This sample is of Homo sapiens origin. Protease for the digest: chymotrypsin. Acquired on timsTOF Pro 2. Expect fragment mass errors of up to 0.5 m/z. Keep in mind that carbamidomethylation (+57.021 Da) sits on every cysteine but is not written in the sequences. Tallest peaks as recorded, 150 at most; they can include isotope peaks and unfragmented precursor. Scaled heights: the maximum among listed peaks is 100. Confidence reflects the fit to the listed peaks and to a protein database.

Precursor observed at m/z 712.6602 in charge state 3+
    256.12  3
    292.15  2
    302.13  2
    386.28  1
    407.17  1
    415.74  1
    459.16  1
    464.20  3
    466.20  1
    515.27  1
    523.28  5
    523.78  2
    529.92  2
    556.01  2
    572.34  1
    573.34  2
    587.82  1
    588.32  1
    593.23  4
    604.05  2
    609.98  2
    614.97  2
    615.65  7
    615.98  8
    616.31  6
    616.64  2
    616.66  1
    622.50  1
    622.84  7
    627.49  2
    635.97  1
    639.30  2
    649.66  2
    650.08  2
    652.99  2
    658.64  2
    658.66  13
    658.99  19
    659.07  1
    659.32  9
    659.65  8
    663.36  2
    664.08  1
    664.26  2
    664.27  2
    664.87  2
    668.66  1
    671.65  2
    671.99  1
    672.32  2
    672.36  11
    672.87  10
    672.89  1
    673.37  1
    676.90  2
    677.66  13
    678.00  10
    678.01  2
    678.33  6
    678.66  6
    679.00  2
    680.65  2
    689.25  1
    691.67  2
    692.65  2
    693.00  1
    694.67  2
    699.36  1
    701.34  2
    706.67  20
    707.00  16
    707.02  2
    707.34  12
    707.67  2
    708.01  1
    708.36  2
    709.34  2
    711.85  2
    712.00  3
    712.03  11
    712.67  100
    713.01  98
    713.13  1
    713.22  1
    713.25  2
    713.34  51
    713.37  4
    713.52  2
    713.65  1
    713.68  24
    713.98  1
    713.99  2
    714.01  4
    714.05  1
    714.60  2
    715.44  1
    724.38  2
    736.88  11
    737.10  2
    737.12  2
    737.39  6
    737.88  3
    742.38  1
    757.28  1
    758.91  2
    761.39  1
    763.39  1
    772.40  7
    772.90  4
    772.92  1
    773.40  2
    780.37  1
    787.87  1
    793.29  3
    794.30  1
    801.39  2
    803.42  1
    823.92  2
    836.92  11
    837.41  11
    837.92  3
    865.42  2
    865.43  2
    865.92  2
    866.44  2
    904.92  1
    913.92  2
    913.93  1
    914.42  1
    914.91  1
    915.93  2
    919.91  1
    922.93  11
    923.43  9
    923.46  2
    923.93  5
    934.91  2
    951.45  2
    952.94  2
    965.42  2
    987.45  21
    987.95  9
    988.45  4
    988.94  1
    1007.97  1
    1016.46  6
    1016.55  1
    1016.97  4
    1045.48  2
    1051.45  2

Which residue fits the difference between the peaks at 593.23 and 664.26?
The gap equals 71.03 and corresponds to alanine (A), which has a residue mass of 71.04.

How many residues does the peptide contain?
20 amino acid residues.

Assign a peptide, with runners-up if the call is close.
TRKGEEESQKAVEAEGDEGS (prob. 99%)

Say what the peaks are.
987.45 -> b18²⁺, 706.67 -> parent-H2O³⁺, 658.99 -> b18³⁺, 922.93 -> b17²⁺, 672.36 -> b12²⁺, 736.88 -> b13²⁺, 836.92 -> b15²⁺, 678.00 -> b19³⁺, 615.98 -> b17³⁺, 622.84 -> b11²⁺, 772.40 -> b14²⁺, 523.28 -> b9²⁺, 593.23 -> y6, 793.29 -> y8, 464.20 -> y5, 865.42 -> b16²⁺, 292.15 -> y3, 664.26 -> y7, 1045.48 -> b9, 701.34 -> b6, 407.17 -> y4, 794.30 -> y8 13C, 386.28 -> b3, 572.34 -> b5

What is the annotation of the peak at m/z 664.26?
m/z 664.26 = y7; the last 7 residues (AEGDEGS), charge 1+.